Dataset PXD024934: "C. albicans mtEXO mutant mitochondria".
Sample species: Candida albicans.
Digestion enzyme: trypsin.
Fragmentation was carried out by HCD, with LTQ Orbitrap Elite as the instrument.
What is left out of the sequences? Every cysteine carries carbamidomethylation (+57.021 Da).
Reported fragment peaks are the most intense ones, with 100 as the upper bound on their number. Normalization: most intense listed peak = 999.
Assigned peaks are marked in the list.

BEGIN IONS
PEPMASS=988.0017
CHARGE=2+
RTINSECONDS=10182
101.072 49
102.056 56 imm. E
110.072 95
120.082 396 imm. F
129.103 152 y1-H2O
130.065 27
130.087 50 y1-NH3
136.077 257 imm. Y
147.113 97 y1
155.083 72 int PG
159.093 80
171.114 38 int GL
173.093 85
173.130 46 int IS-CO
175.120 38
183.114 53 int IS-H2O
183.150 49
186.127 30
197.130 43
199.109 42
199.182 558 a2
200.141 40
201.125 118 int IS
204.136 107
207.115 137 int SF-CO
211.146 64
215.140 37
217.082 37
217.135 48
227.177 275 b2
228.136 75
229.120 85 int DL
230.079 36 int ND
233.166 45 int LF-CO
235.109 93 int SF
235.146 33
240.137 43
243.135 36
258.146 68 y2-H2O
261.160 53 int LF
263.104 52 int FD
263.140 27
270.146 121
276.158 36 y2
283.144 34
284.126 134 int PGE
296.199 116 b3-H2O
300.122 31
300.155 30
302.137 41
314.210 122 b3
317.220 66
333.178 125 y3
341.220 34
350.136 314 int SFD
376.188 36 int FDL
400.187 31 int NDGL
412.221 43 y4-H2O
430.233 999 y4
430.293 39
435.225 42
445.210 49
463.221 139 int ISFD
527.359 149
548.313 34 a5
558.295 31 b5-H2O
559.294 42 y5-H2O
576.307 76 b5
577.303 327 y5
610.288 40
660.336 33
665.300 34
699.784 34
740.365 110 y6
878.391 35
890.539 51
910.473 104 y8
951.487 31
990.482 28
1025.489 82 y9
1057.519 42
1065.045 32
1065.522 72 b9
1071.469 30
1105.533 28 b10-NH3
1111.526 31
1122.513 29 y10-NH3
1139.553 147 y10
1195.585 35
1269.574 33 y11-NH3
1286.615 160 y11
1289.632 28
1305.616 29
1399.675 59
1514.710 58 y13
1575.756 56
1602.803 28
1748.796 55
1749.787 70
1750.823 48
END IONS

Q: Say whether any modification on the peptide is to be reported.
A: No, none to report.

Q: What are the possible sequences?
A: IISFDLFNDGLYFPGEK
Confidence in the match: 99%

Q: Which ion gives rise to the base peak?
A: The m/z 430.233 peak is y4, meaning the last 4 residues (PGEK), charge 1+.

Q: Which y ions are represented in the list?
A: y1, y2, y3, y4, y5, y6, y8, y9, y10, y11 and y13.